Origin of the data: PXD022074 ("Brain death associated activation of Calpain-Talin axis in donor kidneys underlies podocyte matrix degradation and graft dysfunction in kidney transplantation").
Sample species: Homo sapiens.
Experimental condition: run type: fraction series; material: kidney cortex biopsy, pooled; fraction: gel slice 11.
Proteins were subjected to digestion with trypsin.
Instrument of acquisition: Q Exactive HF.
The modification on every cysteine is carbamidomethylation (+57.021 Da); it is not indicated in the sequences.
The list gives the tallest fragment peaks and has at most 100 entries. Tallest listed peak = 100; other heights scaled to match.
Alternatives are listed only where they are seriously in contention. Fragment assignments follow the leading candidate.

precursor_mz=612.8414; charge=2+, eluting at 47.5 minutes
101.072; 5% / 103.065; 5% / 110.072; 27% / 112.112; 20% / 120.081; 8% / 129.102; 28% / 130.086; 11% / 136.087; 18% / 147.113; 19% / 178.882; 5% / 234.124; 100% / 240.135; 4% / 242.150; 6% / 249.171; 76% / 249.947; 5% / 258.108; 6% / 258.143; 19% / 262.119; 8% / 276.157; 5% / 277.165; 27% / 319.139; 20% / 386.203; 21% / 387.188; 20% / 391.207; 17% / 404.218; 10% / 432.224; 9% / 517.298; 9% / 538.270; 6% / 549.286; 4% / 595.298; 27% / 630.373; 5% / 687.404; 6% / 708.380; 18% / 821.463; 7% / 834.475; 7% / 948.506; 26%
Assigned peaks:
| m/z | ion |
|---|---|
| 101.072 | immonium Q |
| 110.072 | immonium H |
| 112.112 | a1+ |
| 120.081 | immonium F |
| 129.102 | y1-H2O+ |
| 130.086 | y1-NH3+ |
| 147.113 | y1+ |
| 234.124 | internal-NF-CO |
| 242.150 | internal-IQ |
| 249.171 | a2+ |
| 258.108 | internal-QE |
| 258.143 | y2-H2O+ |
| 262.119 | internal-NF |
| 276.157 | y2+ |
| 277.165 | b2+ |
| 319.139 | internal-NFG |
| 386.203 | y3-H2O+ |
| 387.188 | y3-NH3+ |
| 391.207 | b3+ |
| 404.218 | y3+ |
| 432.224 | internal-NFGL |
| 517.298 | y4+ |
| 538.270 | b4+ |
| 595.298 | b5+ |
| 630.373 | y5+ |
| 687.404 | y6+ |
| 708.380 | b6+ |
| 821.463 | b7+ |
| 834.475 | y7+ |
| 948.506 | y8+ |
Interpretation: [Delta:H(2)C(2)]-IHNFGLIQEK, probability 0.90
Modifications: an acetaldehyde adduct on the N-terminus
Cleavages seen: 8 of 9
Organism: Homo sapiens
Precursor neutral mass: 1223.668 Da